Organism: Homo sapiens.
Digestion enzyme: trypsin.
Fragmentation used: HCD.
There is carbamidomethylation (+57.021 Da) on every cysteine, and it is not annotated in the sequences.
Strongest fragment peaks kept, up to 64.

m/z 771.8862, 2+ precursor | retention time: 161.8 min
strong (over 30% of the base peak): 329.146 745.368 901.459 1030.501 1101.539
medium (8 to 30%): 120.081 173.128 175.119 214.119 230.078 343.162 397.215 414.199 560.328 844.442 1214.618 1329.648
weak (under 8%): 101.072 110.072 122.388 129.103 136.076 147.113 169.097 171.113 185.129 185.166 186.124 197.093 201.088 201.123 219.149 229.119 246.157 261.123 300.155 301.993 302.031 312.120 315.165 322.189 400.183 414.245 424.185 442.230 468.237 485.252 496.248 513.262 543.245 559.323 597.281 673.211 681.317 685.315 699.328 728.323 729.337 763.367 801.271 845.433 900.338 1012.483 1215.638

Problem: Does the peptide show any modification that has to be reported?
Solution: Modifications to report: none.

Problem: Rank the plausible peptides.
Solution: {"VNDLAEGVPYYFR": "99%"}

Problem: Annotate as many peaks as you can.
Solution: immonium F 120.081, immonium Y 136.076, y1 175.119, int LA 185.129, a2 186.124, b2-17 197.093, int AE 201.088, int DL-28 201.123, b2 214.119, int DL 229.119, int ND 230.078, int PY 261.123, int DLA 300.155, b3-17 312.120, y2 322.189, b3 329.146, int NDL 343.162, int NDLA 414.199, int PYY 424.185, b4 442.230, y3 485.252, b7-18 681.317, b7 699.328, y5 745.368, precursor-17(2+) 763.367, y6 844.442, y7 901.459, y8-18 1012.483, y8 1030.501, y9 1101.539, y10 1214.618, y11 1329.648

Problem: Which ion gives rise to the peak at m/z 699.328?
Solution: The ion observed at m/z 699.328 is b7. It represents the first 7 residues (VNDLAEG), charge 1+.